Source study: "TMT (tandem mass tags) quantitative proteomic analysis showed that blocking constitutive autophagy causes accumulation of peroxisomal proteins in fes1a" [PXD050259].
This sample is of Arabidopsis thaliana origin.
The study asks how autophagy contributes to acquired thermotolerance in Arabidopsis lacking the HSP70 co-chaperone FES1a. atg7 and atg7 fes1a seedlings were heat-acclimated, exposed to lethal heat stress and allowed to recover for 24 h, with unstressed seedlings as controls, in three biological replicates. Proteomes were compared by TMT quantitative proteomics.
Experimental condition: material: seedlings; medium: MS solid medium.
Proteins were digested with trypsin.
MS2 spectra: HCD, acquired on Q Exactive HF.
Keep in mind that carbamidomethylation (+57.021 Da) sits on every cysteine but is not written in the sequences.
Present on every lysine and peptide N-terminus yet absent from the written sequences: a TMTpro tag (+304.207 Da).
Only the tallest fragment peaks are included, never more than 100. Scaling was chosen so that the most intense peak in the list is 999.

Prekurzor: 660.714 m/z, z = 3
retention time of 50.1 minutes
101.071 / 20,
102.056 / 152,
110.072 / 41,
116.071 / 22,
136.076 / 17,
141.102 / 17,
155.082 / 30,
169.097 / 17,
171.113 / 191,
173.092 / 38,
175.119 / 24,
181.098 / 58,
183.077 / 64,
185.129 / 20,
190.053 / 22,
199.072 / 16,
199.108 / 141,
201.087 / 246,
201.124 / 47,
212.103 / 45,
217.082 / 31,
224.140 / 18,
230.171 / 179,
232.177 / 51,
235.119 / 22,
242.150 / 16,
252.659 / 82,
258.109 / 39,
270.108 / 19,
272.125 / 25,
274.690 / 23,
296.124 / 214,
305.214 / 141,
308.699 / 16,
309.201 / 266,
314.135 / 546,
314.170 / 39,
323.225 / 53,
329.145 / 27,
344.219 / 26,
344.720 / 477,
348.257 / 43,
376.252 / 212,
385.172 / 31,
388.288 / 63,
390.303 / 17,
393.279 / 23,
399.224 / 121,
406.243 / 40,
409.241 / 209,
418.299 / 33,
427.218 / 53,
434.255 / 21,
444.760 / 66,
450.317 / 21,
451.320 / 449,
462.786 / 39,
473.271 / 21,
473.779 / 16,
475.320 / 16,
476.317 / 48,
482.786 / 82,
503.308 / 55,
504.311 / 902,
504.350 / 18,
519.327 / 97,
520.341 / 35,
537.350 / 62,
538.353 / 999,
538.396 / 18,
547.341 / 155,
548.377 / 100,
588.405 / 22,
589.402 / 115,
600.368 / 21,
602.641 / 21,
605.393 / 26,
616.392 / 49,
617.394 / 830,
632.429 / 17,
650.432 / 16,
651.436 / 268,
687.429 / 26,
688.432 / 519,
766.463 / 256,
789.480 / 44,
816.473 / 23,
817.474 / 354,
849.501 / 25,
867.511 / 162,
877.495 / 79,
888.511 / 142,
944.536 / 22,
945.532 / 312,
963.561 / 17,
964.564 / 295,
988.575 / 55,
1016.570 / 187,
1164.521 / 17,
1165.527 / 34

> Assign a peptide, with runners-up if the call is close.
{"AQIAEAGAPTDISK": "almost certain, 99%"}

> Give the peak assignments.
imm Q 101.071
imm E 102.056
int. AP-CO 141.102
int. AP 169.097
int. PT-CO 171.113
int. AE-CO 173.092
int. PT-H2O 181.098
int. AE-H2O 183.077
int. IA 185.129
int. TD-H2O 199.072
int. PT 199.108
int. AE 201.087
int. IS 201.124
int. TD 217.082
int. QI 242.150
int. EAG 258.109
int. AEA 272.125
int. PTD-H2O 296.124
intact tag 305.214
int. PTD 314.135
int. IAE 314.170
int. AEAG 329.145
a1 348.257
b1 376.252
int. APTD 385.172
int. PTDI 427.218
y5++ 434.255
y1 451.320
y6-H2O++ 473.779
a2 476.317
y6++ 482.786
b2 504.311
y2-H2O 520.341
y2 538.353
a3 589.402
b3-NH3 600.368
b3 617.394
y3 651.436
b4 688.432
y4 766.463
a5 789.480
b5 817.474
y5-H2O 849.501
y5 867.511
b6 888.511
b7 945.532
y6 964.564
a8 988.575
b8 1016.570

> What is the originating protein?
T1N6.22 protein (T1N6.22, Q9LQ75), residues 137 to 150 (other genes whose proteins hold it: 3).